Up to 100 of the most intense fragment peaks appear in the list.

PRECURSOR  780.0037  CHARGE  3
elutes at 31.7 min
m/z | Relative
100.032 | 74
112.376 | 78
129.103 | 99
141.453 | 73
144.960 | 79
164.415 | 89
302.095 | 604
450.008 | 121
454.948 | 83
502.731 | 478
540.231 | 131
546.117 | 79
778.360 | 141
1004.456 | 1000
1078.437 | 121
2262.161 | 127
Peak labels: y7 778.360, y9 +PE 1004.456, y9^2+ 502.731, b9 1078.437, y1-H2O 129.103
Ranking:
- C[+57.0215]SEKIDESEAGQPENSTEAEK: 60%
Measured neutral mass: 2336.989 Da

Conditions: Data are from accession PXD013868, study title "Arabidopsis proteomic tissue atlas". Source species: Arabidopsis thaliana. Sample details: strain: Columbia-0; genotype: wild type. Peptides were generated by digestion with trypsin. Fragmentation by HCD; spectra measured on Q Exactive HF.